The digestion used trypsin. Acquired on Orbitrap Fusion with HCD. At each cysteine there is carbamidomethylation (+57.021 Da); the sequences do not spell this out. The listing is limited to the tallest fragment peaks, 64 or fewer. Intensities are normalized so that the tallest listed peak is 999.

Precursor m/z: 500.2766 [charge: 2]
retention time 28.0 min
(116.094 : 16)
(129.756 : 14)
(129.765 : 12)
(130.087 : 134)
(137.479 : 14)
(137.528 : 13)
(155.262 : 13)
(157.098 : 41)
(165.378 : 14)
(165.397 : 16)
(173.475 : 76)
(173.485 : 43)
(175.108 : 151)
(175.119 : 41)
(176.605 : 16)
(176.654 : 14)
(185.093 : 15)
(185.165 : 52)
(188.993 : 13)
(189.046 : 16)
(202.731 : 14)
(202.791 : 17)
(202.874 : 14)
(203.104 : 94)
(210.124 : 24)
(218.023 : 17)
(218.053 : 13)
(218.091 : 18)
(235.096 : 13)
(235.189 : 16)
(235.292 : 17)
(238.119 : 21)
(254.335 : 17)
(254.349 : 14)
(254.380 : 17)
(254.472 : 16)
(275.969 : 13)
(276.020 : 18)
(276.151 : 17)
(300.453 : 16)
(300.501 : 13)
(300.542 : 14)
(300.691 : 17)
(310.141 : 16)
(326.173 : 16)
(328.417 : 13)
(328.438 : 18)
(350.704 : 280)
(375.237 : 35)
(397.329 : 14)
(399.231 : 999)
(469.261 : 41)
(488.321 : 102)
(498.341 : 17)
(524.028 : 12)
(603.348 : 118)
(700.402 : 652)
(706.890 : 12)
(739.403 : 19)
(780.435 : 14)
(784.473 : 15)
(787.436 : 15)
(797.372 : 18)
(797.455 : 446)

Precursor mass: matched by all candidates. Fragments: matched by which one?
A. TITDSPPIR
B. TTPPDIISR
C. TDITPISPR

Which one? B, TTPPDIISR. The matched b and y ions number 1 for A, 9 for B and 1 for C.

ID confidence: 0.99
Peak annotations:
a(2) 175.108
y(1) 175.119
b(2)-H2O 185.093
b(2) 203.104
internal PPD 310.141
internal PDI 326.173
y(6)^2+ 350.704
y(3) 375.237
y(7)^2+ 399.231
y(4) 488.321
y(5) 603.348
y(6) 700.402
y(7)-NH3 780.435
y(7) 797.455